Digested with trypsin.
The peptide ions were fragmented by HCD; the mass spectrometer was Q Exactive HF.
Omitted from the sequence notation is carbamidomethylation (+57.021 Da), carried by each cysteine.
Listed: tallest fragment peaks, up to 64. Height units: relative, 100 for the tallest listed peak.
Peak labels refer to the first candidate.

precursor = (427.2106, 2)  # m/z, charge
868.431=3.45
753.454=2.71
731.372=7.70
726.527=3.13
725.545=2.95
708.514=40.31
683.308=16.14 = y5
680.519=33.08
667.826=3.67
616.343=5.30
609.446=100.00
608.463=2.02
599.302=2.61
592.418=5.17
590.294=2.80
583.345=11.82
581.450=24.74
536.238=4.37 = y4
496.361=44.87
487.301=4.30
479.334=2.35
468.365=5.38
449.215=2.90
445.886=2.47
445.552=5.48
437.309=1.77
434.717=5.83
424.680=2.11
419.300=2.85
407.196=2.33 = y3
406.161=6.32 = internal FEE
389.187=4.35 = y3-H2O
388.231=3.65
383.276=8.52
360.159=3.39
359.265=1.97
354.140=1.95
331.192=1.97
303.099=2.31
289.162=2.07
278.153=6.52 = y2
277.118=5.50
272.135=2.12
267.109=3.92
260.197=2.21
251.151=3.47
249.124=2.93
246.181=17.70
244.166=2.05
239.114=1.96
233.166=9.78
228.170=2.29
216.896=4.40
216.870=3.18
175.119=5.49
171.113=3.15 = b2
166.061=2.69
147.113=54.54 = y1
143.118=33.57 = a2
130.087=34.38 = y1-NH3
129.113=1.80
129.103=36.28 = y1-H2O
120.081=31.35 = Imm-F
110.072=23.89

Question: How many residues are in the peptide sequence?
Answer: Number of residues: 7.

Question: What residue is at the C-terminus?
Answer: The residue is lysine (K).

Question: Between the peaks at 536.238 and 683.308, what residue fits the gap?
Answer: The step is 147.070; phenylalanine (F) has residue mass 147.068 and matches it.

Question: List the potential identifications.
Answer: GIFEEMK (prob. 0.98)